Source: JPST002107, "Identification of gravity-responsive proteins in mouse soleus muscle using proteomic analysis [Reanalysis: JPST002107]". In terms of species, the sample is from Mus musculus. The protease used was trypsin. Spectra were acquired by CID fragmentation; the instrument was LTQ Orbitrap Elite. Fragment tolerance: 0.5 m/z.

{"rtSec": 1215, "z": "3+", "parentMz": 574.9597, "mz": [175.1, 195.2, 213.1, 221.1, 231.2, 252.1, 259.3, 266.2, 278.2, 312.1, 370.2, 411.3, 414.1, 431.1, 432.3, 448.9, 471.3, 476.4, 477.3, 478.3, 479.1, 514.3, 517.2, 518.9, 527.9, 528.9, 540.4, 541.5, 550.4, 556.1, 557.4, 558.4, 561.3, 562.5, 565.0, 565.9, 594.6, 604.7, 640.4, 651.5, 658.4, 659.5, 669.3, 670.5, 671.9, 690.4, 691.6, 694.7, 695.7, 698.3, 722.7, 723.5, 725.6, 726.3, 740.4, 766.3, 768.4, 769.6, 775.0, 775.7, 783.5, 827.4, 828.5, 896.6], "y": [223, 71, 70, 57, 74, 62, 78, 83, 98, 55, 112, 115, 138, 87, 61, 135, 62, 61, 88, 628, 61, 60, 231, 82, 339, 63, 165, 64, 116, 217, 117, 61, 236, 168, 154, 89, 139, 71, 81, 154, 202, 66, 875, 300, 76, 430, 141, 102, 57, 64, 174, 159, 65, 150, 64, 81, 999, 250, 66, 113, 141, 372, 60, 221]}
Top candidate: RFQEEHKVEEVHR
Conf.: 0.99
Calculated monoisotopic mass: 1721.8598 Da
Mass error: -1.4 ppm
Intensity explained: 49%
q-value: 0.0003
Protein match: Titin (Ttn, A2ASS6)
Position in protein: 11342-11354
Taxon: Mus musculus
Observed mass: 1721.857 Da
Annotation: y1+ 175.1; y2+ 312.1; y3+ 411.3; y7++ 448.9; b7++ 478.3; b8-H2O++ 518.9; b8++ 527.9; y4+ 540.4; y4+ M+1 541.5; b4+ 561.3; y5+ 669.3; b5+ 690.4; y6+ 768.4; b6+ 827.4; b6+ M+1 828.5; y7+ 896.6